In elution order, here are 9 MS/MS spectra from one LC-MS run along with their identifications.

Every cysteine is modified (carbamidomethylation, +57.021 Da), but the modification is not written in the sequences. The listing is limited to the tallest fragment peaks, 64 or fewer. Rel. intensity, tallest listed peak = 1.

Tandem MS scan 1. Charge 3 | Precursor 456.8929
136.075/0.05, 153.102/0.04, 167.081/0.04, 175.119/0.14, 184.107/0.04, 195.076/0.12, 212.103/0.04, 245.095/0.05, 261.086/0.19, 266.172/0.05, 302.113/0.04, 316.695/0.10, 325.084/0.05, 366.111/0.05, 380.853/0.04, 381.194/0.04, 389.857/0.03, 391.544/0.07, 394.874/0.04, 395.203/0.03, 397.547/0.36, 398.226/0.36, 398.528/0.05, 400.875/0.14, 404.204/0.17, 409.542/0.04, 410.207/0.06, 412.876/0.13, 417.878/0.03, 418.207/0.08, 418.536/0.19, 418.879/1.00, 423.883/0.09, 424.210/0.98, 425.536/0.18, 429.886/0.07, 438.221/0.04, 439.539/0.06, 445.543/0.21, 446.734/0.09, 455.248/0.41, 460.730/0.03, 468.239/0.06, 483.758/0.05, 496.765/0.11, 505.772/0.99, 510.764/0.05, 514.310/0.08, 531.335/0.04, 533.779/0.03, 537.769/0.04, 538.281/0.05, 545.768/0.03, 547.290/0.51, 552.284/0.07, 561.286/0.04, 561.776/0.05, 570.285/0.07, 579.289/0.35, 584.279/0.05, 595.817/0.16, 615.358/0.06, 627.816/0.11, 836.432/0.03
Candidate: NPM[Oxidation]TNYTTVRR (prob. 99%)
Calculated mass: 1367.6616 Da; From protein: Sulfotransferase 1A2 (SULT1A2, P50226); Taxon: Homo sapiens
Marked peaks: immonium Y 136.075; y1 175.119; a2 184.107; b2-NH3 195.076; b2 212.103; y4²⁺ 266.172; y5²⁺ 316.695; y6²⁺ 398.226; y10³⁺ 418.879; y7-NH3²⁺ 446.734; y7²⁺ 455.248; y8-H2O²⁺ 496.765; y8²⁺ 505.772; y4-NH3 514.310; y4 531.335; y9-CH4SO²⁺ 547.290; y9-H2O²⁺ 570.285; y9²⁺ 579.289; y10-CH4SO²⁺ 595.817; y5-NH3 615.358; y10²⁺ 627.816

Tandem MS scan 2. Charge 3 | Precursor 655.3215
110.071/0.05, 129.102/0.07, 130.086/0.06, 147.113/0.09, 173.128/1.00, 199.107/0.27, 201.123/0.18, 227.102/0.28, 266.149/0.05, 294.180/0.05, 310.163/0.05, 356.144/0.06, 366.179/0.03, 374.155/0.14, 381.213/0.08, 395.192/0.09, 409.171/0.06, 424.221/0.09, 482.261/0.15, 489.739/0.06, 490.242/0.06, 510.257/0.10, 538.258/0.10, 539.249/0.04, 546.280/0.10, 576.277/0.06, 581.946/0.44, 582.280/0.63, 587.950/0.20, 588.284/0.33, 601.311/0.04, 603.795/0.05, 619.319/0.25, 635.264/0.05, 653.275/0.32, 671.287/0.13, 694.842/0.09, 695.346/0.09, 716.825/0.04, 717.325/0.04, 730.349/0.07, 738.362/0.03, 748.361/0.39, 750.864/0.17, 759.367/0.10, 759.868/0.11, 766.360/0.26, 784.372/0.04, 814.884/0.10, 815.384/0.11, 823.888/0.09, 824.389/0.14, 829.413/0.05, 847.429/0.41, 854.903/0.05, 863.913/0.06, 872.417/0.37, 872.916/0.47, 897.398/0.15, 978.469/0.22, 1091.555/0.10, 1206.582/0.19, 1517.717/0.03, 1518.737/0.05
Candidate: SLPEETVDFVVQ[Deamidated]HTSFK (prob. 90%)
Calculated mass: 1962.9575 Da; From protein: Sulfotransferase 1A1 (SULT1A1, P50225); Taxon: Homo sapiens
Marked peaks: immonium H 110.071; y1-H2O 129.102; y1-NH3 130.086; y1 147.113; a2 173.128; b2 201.123; y2 294.180; y5²⁺ 310.163; int(PEE) 356.144; int(VQ[Deamidated]H) 366.179; y3 381.213; y7²⁺ 424.221; y4 482.261; y5-H2O 601.311; y5 619.319; int(PEETVD) 671.287; y6-H2O 730.349; b7-H2O 738.362; y6 748.361; y7-H2O 829.413; y7 847.429

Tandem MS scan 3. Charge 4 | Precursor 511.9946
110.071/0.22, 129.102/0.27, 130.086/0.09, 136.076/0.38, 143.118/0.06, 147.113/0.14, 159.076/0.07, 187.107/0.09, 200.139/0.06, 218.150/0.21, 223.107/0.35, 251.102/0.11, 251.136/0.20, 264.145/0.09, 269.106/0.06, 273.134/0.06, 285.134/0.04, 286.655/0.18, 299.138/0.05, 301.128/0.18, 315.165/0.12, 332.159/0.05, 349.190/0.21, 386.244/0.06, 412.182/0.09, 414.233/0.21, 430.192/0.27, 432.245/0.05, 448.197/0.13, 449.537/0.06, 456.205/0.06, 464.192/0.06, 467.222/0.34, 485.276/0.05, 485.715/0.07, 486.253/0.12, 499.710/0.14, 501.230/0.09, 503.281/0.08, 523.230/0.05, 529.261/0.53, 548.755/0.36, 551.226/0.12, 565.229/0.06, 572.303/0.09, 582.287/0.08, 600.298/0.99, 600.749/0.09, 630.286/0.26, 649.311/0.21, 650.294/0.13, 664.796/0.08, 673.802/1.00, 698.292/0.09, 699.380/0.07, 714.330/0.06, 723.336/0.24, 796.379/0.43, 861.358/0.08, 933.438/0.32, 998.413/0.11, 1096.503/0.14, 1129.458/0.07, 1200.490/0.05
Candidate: N[Deamidated]AKDVAVSYYHFYHMAK (prob. 99%)
Calculated mass: 2043.9513 Da
Marked peaks: immonium H 110.071; y1-H2O 129.102; y1-NH3 130.086; immonium Y 136.076; y1 147.113; a2 159.076; int(VS) 187.107; y2-H2O 200.139; y2 218.150; int(SY-CO) 223.107; int(SY) 251.102; int(HM) 269.106; int(YH-CO) 273.134; int(HF) 285.134; int(YH) 301.128; b3 315.165; y3 349.190; b4-H2O 412.182; int(AKDV) 414.233; b4 430.192; int(YHF) 448.197; y10³⁺ 449.537; int(YYH) 464.192; y7²⁺ 467.222; y4 486.253; b5 529.261; y8²⁺ 548.755; int(SYYH) 551.226; a6 572.303; b6-H2O 582.287; b6 600.298; y9²⁺ 630.286; y5 649.311; y10-H2O²⁺ 664.796; y10²⁺ 673.802; y11-H2O²⁺ 714.330; y11²⁺ 723.336; y6 796.379; y7 933.438; y8 1096.503

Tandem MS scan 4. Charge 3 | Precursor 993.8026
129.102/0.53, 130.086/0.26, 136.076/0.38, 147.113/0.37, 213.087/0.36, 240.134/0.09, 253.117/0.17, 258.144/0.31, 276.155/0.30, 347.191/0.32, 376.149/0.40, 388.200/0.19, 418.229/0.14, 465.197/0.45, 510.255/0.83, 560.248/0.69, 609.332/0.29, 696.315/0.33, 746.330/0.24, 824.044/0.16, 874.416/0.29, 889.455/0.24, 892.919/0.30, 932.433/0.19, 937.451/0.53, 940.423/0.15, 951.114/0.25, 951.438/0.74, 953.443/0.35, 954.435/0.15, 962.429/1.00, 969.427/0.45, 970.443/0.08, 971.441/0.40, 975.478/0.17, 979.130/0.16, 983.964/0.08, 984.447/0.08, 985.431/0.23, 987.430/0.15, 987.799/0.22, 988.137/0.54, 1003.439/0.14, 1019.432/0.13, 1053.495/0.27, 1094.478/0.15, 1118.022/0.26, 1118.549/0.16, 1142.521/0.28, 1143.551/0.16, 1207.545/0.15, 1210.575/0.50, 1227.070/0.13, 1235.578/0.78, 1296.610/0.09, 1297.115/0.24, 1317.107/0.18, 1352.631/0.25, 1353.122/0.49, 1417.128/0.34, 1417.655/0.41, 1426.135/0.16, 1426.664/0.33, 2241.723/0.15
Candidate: KGMAGDWKTTFTVAQNERFDADYAEK (prob. 90%)
Calculated mass: 2978.3869 Da
Marked peaks: y1-H2O 129.102; y1-NH3 130.086; immonium Y 136.076; y1 147.113; y2-H2O 258.144; y2 276.155; y3 347.191; b4 388.200; y4 510.255; b6 560.248; y6 696.315; b7 746.330; b8 874.416; b9 975.478; parent-H2O³⁺ 987.799; parent-NH3³⁺ 988.137; y18²⁺ 1053.495; y20²⁺ 1210.575; b22-NH3²⁺ 1227.070; b22²⁺ 1235.578; y22²⁺ 1296.610; y22²⁺+i 1297.115; b23²⁺ 1317.107; b24²⁺ 1352.631; b24²⁺+i 1353.122; b25²⁺ 1417.128; y25-NH3²⁺ 1417.655; y25²⁺ 1426.135

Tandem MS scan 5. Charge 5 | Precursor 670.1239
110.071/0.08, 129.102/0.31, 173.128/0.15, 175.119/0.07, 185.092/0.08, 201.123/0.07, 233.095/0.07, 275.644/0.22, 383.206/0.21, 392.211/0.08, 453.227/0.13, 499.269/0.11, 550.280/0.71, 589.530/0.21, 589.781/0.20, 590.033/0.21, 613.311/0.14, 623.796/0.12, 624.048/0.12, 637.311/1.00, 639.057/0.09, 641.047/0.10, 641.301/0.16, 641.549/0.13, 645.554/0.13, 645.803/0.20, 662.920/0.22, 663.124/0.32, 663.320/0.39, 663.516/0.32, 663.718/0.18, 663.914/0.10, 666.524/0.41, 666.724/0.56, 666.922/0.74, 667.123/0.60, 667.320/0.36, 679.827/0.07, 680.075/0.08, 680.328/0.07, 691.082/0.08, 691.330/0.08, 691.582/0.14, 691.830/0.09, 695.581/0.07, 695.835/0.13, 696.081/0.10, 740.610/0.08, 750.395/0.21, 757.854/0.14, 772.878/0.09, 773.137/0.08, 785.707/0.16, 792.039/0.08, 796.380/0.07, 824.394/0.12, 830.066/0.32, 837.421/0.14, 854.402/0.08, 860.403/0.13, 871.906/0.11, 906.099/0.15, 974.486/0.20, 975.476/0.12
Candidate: EMKKNPMTNYTTVRREFMDHSISPFMR (prob. 90%)
Calculated mass: 3345.5879 Da; From protein: Sulfotransferase 1A2 (SULT1A2, P50226); Taxon: Homo sapiens
Marked peaks: immonium H 110.071; y1 175.119; a2 233.095; y4²⁺ 275.644; y3 453.227; b4-H2O 499.269; y4 550.280; b5-H2O 613.311; y5 637.311; parent-H2O⁵⁺ 666.524; parent-NH3⁵⁺ 666.724; parent-NH3⁵⁺+i 666.922; parent-NH3⁵⁺+2i 667.123; parent-NH3⁵⁺+3i 667.320; y6 750.395; y19³⁺ 796.380; y20³⁺ 830.066; y7 837.421; y22³⁺ 906.099; y8 974.486

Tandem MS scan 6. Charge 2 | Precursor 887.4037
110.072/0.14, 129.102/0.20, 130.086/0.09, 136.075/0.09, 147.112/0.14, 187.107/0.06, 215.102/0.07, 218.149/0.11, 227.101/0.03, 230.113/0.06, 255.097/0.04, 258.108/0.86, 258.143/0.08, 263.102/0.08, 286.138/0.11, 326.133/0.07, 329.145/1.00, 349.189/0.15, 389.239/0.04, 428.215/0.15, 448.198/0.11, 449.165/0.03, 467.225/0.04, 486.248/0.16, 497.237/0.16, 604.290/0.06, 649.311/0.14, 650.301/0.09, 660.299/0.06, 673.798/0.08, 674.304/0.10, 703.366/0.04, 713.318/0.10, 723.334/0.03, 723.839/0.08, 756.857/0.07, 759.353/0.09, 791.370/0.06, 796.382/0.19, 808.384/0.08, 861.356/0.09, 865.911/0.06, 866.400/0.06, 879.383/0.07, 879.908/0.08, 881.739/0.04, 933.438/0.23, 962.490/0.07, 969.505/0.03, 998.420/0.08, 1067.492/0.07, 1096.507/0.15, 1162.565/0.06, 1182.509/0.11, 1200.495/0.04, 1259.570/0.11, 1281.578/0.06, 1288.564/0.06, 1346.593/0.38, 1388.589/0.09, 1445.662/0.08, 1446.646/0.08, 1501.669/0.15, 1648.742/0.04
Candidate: [Carbamyl]-DVAVSYYHFYHMAK (prob. 99%)
Calculated mass: 1772.7981 Da
Marked peaks: immonium H 110.072; y1-H2O 129.102; y1-NH3 130.086; immonium Y 136.075; y1 147.112; int(VS) 187.107; y2 218.149; a2 230.113; b2 258.108; int(AVS) 258.143; b3 329.145; y3 349.189; b4 428.215; int(YHF) 448.198; y7²⁺ 467.225; y4 486.248; b5-H2O 497.237; y5 649.311; b6-H2O 660.299; y10²⁺ 673.798; y10²⁺+i 674.304; b11²⁺ 713.318; y11²⁺ 723.334; y6 796.382; y13²⁺ 808.384; y7 933.438; y8 1096.507; y9 1259.570; b10 1288.564; y10 1346.593; y11 1445.662

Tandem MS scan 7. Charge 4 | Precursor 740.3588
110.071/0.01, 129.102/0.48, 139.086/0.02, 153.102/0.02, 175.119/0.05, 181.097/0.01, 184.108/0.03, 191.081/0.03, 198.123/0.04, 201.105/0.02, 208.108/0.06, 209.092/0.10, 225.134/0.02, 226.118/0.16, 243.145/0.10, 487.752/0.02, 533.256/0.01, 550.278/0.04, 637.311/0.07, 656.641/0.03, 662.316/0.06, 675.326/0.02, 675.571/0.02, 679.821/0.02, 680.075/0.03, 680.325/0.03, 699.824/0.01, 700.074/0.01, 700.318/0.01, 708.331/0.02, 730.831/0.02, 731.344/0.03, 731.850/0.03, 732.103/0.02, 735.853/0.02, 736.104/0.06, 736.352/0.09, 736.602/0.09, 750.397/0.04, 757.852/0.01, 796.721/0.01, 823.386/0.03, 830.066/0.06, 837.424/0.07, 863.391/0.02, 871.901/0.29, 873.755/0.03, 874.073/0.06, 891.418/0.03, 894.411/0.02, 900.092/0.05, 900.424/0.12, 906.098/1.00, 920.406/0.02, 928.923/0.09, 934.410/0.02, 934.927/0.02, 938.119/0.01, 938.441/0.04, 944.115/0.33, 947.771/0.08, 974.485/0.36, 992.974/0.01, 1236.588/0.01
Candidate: KNPMTNYTTVRREFMDHSISPFMR (prob. 90%)
Calculated mass: 2957.4099 Da; From protein: Sulfotransferase 1A2 (SULT1A2, P50226); Taxon: Homo sapiens
Marked peaks: immonium H 110.071; y1 175.119; b2-H2O 225.134; b2-NH3 226.118; b2 243.145; y8²⁺ 487.752; y4-NH3 533.256; y4 550.278; y5 637.311; b16³⁺ 662.316; y22⁴⁺ 679.821; y22⁴⁺+i 680.075; y22⁴⁺+2i 680.325; y23⁴⁺ 708.331; parent-H2O⁴⁺ 735.853; parent-NH3⁴⁺ 736.104; parent-NH3⁴⁺+i 736.352; parent-NH3⁴⁺+2i 736.602; y6 750.397; y20³⁺ 830.066; y7 837.424; y21³⁺ 873.755; y22³⁺ 906.098; y23³⁺ 944.115; y8 974.485; b16²⁺ 992.974

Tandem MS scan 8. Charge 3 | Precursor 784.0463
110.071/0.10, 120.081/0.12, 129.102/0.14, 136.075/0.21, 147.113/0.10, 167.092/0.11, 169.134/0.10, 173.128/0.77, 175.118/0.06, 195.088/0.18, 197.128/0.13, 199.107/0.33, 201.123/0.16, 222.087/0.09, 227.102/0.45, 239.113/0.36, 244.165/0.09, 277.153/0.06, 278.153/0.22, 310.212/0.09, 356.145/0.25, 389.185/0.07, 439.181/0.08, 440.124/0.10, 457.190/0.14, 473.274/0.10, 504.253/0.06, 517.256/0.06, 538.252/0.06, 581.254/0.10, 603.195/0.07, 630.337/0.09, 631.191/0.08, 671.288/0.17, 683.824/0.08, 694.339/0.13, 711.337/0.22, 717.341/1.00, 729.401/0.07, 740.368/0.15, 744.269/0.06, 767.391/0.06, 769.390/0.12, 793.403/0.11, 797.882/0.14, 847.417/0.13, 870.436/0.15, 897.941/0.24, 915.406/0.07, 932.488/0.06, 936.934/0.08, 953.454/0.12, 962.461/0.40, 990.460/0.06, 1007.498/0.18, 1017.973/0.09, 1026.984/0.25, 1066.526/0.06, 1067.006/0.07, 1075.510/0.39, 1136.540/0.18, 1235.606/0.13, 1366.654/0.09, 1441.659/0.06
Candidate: SLPEETVDLMVEHTSFKEMK (prob. 99%)
Calculated mass: 2349.1232 Da; From protein: Sulfotransferase 1A2 (SULT1A2, P50226); Taxon: Homo sapiens
Marked peaks: immonium H 110.071; immonium F 120.081; y1-H2O 129.102; y1 147.113; a2 173.128; int(PE-CO) 199.107; b2 201.123; int(PE) 227.102; int(HT) 239.113; y2 278.153; int(PEE) 356.145; y3-H2O 389.185; int(PEET) 457.190; y8²⁺ 504.253; b5-H2O 538.252; int(PEETVD) 671.288; y11²⁺ 683.824; y18³⁺ 717.341; y12²⁺ 740.368; y6 769.390; y13²⁺ 797.882; y14²⁺ 847.417; y7 870.436; y15²⁺ 897.941; y16-H2O²⁺ 953.454; y16²⁺ 962.461; y8 1007.498; y17-H2O²⁺ 1017.973; y17²⁺ 1026.984; y18²⁺ 1075.510; y9 1136.540; y10 1235.606; y11 1366.654

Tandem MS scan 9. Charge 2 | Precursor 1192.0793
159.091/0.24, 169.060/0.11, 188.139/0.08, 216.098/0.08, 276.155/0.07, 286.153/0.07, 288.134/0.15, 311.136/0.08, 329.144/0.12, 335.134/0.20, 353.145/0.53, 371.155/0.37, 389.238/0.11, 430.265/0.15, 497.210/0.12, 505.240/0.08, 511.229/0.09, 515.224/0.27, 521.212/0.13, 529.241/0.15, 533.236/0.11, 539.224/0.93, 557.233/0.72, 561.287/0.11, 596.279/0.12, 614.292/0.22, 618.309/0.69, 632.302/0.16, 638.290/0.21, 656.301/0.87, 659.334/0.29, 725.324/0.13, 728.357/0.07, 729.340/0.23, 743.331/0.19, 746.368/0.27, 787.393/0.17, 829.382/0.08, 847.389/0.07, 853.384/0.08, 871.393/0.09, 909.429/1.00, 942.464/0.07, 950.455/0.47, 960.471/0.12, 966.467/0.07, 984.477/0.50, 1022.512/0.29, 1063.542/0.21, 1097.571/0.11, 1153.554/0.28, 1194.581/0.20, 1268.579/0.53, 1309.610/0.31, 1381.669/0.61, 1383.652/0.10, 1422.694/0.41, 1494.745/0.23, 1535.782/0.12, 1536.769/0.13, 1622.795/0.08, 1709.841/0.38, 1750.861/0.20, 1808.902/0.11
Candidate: [Acetyl]-SGTTWVSQILDMIYQGGDLEK (prob. 99%)
Calculated mass: 2382.1413 Da
Marked peaks: immonium W 159.091; b2-H2O 169.060; int(SQ) 216.098; y2 276.155; int(WV) 286.153; int(TW) 288.134; b4-H2O 371.155; y3 389.238; b5-H2O 557.233; y5 561.287; y6 618.309; b6-H2O 656.301; y7-H2O 728.357; y7-NH3 729.340; b7-H2O 743.331; y7 746.368; b8-H2O 871.393; y8 909.429; b9-H2O 984.477; y9 1022.512; b10-H2O 1097.571; y10 1153.554; y11 1268.579; y12 1381.669; y13 1494.745; y14 1622.795; y15 1709.841; y16 1808.902

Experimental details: This one is from Homo sapiens. Peptides were generated by digestion with trypsin. Note that fragmentation was by HCD.